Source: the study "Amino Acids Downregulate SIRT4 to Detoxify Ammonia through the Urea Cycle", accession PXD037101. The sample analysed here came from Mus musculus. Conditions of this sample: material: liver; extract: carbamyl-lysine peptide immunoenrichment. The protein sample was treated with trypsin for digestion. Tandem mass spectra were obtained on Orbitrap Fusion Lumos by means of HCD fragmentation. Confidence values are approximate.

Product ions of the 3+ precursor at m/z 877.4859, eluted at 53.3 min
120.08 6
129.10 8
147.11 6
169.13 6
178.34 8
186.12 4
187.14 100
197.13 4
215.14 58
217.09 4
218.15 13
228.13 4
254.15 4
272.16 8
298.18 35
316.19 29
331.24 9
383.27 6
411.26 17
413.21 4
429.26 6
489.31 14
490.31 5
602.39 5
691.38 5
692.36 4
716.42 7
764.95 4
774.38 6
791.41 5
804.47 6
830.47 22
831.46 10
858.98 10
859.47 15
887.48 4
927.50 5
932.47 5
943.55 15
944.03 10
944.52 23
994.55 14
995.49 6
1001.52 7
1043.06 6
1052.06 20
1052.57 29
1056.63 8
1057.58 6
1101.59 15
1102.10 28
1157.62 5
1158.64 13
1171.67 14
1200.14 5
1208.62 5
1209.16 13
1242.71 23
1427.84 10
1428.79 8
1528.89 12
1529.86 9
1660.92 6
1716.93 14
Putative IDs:
  TLTIVDTGIGMTK[Carbamidomethyl]ADLINNLGTIAK	possible, 45%
  TLTLVDTGIGMTK[Carbamidomethyl]ADLINNLGTIAK	possible, 45%
These differ only by I and L, which have the same mass.
Marked peaks for the first candidate: 147.11 y1; 218.15 y2; 331.24 y3; 489.31 y5; 602.39 y6; 716.42 y7; 830.47 y8; 943.55 y9; 1056.63 y10; 1171.67 y11; 1242.71 y12; 1427.84 y13; 1528.89 y14; 764.95 y14(2+); 1716.93 y16; 858.98 y16(2+); 944.03 y18(2+); 994.55 y19(2+); 1052.06 y20(2+); 1101.59 y21(2+); 215.14 b2; 316.19 b3; 129.10 y1-H2O; 1043.06 y20-H2O(2+); 1200.14 y23-NH3(2+); 197.13 b2-H2O; 298.18 b3-H2O; 411.26 b4-H2O; 187.14 a2; 228.13 internal IN; 254.15 internal TGI-H2O; 272.16 internal TGI; 944.52 y18(2+)+i